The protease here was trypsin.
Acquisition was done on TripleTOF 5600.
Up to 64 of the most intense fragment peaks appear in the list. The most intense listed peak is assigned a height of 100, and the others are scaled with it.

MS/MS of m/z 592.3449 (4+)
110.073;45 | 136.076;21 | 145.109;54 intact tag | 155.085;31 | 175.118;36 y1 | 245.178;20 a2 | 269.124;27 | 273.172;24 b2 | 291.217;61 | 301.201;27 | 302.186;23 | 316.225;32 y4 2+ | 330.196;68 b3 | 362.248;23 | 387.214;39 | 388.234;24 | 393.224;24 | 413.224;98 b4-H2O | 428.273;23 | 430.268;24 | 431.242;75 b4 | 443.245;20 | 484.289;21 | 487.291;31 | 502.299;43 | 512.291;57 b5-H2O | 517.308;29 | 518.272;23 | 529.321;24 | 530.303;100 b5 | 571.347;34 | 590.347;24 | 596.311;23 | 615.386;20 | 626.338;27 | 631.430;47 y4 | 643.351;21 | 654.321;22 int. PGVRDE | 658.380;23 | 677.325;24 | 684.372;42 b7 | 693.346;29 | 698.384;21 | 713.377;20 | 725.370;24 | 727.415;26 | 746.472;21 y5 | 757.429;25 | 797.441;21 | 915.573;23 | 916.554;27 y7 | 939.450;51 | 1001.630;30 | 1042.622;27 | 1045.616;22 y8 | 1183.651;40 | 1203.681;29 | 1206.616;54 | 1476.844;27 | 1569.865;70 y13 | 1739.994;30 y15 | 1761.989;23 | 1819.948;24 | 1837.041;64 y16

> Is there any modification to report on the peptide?
Reportable modification: yes; an iTRAQ 4-plex tag on the N-terminus and an iTRAQ 4-plex tag on K20.

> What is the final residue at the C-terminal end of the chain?
Residue: arginine (R).

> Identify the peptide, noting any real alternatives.
1. [+144.1021]-GAGTVPGIPGVRDEAVDLAK[+144.1021]R (near certain, 99%)

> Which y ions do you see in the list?
y1, y4, y5, y7, y8, y13, y15 and y16.

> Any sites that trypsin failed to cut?
Number missed: 2, directly after R12 and K20.

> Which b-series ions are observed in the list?
b2, b3, b4, b5 and b7.